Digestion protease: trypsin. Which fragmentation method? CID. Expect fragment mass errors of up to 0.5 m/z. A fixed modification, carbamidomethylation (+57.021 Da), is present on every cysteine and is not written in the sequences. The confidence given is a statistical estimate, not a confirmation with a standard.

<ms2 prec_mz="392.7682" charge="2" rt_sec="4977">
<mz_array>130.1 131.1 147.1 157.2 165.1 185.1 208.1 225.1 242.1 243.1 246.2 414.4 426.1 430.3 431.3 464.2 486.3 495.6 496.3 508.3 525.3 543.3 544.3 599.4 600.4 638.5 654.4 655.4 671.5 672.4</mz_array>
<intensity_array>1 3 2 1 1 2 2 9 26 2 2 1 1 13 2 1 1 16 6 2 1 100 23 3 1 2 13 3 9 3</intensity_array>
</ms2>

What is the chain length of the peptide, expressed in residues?
7 amino acid residues.

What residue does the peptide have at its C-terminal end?
Lysine, K.

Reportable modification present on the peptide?
None.

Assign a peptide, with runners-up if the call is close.
- LQIALVK (99%)

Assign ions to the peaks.
- y1, 147.1
- b2-NH3, 225.1
- b2, 242.1
- y2, 246.2
- y4, 430.3
- y4 iso1, 431.3
- y5, 543.3
- y5 iso1, 544.3
- y6-NH3, 654.4
- y6-NH3 iso1, 655.4
- y6, 671.5
- y6 iso1, 672.4

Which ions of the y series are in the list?
y1, y2, y4, y5 and y6.

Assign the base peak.
The peak at m/z 543.3 is y5: the last 5 residues (IALVK), charge 1+.

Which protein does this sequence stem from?
SsrA-binding protein (smpB, Q6MQ46, Bdellovibrio bacteriovorus), residues 118 to 124.

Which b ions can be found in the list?
b2.